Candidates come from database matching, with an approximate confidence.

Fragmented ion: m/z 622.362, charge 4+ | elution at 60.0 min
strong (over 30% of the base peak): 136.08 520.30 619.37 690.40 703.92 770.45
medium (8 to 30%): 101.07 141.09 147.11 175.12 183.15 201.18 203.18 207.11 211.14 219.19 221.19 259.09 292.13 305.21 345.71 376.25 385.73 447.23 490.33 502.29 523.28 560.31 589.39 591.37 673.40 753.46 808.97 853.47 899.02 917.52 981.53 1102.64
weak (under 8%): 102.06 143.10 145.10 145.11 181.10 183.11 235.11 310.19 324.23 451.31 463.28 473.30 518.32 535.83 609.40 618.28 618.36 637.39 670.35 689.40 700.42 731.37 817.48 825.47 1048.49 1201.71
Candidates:
* (itraq8)-ASGVAYQVGK(itraq8)FPLLANSR, 99%
Cleavages seen: 14 of 17; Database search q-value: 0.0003; Measured neutral mass: 2485.419 Da; Stretches of unproven order: G9-K10, A15-S17
Annotated peaks: 136.08 is imm(Y); 690.40 is b5; 770.45 is y7; 619.37 is b4; 520.30 is b3; 703.92 is y10++; 376.25 is b1; 917.52 is y8; 753.46 is y11++; 981.53 is b7; 560.31 is y5; 853.47 is b6; 591.37 is a4; 175.12 is y1; 292.13 is internal YQ; 101.07 is imm(Q); 447.23 is y4; 673.40 is y6; 183.15 is internal PL-CO; 385.73 is y7++; 207.11 is internal AY-CO; 490.33 is internal GK(itraq8); 589.39 is internal VGK(itraq8); 808.97 is y12-NH3++; 211.14 is internal PL; 502.29 is b3-H2O; 899.02 is y13++; 817.48 is y12++; 463.28 is b2; 637.39 is internal GK(itraq8)F; 324.23 is internal PLL; 825.47 is a6; 235.11 is internal AY

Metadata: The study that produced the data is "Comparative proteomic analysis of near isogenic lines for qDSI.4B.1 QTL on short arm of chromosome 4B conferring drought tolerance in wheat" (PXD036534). The sample comes from Triticum aestivum. Experimental condition: strain: near-isogenic line pair qDSI.4B.1-8; material: flag leaf; time: 7 days after anthesis; fraction: 8. Proteins were digested with trypsin. The peptides were measured on Q Exactive HF.